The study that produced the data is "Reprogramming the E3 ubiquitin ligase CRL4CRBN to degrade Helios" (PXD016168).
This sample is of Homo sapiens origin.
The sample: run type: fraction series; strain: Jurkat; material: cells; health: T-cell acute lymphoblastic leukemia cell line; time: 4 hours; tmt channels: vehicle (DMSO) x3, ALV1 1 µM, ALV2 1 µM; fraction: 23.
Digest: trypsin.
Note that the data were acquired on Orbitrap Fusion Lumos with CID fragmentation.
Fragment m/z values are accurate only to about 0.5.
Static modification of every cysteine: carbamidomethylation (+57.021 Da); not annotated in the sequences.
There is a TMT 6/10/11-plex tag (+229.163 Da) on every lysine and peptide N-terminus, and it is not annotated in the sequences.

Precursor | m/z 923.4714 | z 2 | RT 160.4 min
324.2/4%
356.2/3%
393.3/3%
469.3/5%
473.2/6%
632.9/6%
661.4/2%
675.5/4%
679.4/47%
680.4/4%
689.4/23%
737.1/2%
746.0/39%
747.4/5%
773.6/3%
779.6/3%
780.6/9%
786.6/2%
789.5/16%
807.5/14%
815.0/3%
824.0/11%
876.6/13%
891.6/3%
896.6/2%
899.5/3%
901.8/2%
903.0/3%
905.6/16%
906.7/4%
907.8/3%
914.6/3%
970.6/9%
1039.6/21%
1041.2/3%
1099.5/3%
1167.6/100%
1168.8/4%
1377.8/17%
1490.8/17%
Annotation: 356.2 y3, 469.3 y4, 661.4 y6-18, 679.4 y6, 680.4 y6 isotope, 747.4 b5, 789.5 y7-18, 807.5 y7, 876.6 b6, 914.6 parent-18^2, 970.6 y8, 1039.6 b7, 1099.5 y9, 1167.6 b8, 1168.8 b8 isotope, 1377.8 b10, 1490.8 b11
What it could be: {"LSDTTEYQPILSSY": "90%"}
Molecular formula: C80[13C]4H129N16[15N]O29 | Calculated monoisotopic mass: 1844.9247 Da | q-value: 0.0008 | Specificity: one end was not made by the enzyme